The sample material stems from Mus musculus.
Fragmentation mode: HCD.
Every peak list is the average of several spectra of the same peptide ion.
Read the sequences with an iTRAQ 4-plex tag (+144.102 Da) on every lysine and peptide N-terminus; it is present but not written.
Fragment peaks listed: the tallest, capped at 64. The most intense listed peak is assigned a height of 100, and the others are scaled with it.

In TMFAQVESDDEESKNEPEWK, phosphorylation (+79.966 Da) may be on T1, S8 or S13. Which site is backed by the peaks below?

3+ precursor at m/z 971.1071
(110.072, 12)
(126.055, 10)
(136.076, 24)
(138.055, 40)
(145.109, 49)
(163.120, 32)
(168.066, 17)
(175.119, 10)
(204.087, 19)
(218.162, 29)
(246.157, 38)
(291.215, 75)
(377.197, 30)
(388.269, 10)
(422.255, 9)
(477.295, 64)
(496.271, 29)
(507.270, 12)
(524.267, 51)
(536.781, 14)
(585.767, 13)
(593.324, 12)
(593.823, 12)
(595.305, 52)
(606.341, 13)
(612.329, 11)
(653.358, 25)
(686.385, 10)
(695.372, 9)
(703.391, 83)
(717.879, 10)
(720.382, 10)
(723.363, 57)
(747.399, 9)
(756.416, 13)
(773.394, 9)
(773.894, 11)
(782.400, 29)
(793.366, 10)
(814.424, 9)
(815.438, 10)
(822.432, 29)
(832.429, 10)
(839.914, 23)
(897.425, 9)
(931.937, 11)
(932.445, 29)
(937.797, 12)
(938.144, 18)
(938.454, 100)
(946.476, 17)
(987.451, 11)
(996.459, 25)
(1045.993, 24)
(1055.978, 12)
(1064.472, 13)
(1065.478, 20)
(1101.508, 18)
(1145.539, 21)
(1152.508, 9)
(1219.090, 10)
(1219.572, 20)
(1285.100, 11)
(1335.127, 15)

The modification is located at S8, i.e. TMFAQVES(ph)DDEESKNEPEWK. With the modification on S8 there is a fit to y(8)²⁺ at 653.358, y(10)²⁺ at 782.400 and y(11)²⁺ at 839.914; with it on S13 there is not. The ion evidence from b(3) at 524.267, b(4) at 595.305 and b(5) at 723.363 matches a modified S8 and not a modification on T1.

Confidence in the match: confident, 98%
Peak identities: 291.22 -> y(1) | 477.30 -> y(2) | 606.34 -> y(3) | 703.39 -> y(4) | 832.43 -> y(5) | 946.48 -> y(6) | 653.36 -> y(8)²⁺ | 717.88 -> y(9)²⁺ | 782.40 -> y(10)²⁺ | 839.91 -> y(11)²⁺ | 897.43 -> y(12)²⁺ | 246.16 -> b(1) | 377.20 -> b(2) | 524.27 -> b(3) | 595.31 -> b(4) | 723.36 -> b(5) | 822.43 -> b(6) | 814.42 -> y(5)-H2O | 773.39 -> y(10)-H2O²⁺ | 773.89 -> y(10)-NH3²⁺ | 931.94 -> y(13)-H3PO4²⁺ | 996.46 -> y(14)-H3PO4²⁺ | 1045.99 -> y(15)-H3PO4²⁺ | 1145.54 -> y(17)-H3PO4²⁺ | 1055.98 -> b(16)-H3PO4²⁺ | 218.16 -> a(1) | 496.27 -> a(3) | 695.37 -> a(5) | 938.45 -> precursor-H3PO4³⁺ | 145.11 -> intact tag | 815.44 -> y(5)-H2O iso1